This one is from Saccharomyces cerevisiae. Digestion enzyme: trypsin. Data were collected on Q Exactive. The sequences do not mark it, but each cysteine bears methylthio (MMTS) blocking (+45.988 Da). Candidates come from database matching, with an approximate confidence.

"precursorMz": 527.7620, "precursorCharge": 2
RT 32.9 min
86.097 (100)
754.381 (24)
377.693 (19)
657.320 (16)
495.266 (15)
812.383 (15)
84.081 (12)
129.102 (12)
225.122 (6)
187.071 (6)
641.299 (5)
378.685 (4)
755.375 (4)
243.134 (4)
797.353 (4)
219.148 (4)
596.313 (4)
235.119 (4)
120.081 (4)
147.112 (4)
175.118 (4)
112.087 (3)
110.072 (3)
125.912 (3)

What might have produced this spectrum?
#1 [Acetyl]-SISETPHNK	99%

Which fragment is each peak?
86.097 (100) L/I immonium
754.381 (24) ?
377.693 (19) ?
657.320 (16) ?
495.266 (15) y_4
812.383 (15) y_7
84.081 (12) K-17 immonium
129.102 (12) y_1-18
225.122 (6) b_2-18
187.071 (6) ?
641.299 (5) ?
378.685 (4) ?
755.375 (4) ?
243.134 (4) b_2
797.353 (4) ?
219.148 (4) ?
596.313 (4) y_5
235.119 (4) PH internal
120.081 (4) ?
147.112 (4) y_1
175.118 (4) ?
112.087 (3) ?
110.072 (3) H immonium
125.912 (3) ?

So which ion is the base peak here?
m/z 86.097 = L/I immonium; the immonium ion of leucine or isoleucine.

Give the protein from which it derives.
Vacuolar protein sorting-associated protein 54 (VPS54, Q12071), residues 2 to 10.

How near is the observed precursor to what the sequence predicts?
theoretical_mz=527.7618; error=+0.3 ppm.

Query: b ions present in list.
b2.